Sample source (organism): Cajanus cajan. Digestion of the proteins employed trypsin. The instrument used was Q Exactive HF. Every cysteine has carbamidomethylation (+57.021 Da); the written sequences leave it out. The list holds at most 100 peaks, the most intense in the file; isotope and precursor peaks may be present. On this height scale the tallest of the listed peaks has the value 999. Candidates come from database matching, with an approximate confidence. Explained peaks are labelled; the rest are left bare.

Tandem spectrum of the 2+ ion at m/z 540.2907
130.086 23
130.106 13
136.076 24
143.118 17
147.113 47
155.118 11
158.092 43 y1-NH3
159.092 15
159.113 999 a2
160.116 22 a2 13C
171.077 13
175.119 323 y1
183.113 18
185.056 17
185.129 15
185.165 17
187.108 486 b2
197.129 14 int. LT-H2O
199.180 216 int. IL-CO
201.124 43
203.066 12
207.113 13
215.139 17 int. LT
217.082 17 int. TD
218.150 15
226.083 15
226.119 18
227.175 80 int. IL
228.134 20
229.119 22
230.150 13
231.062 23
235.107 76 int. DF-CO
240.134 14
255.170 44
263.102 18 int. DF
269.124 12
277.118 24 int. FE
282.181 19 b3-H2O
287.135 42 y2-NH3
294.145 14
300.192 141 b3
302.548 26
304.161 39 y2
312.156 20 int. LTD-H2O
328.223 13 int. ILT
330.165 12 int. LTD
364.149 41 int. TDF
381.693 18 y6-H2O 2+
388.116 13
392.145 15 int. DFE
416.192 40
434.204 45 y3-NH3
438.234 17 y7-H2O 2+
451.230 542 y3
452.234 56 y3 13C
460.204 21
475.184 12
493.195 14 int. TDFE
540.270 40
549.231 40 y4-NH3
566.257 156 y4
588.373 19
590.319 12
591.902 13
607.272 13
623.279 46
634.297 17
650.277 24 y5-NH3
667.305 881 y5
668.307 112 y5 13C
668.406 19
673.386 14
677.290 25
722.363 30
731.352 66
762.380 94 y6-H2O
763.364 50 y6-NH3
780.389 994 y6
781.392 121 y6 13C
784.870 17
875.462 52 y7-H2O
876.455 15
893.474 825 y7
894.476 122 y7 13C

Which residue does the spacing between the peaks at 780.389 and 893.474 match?
For a gap of 113.085, the match is leucine or isoleucine (L/I), with residue mass 113.084.

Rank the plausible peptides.
SVILTDFER, 0.99

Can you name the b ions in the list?
b2 and b3.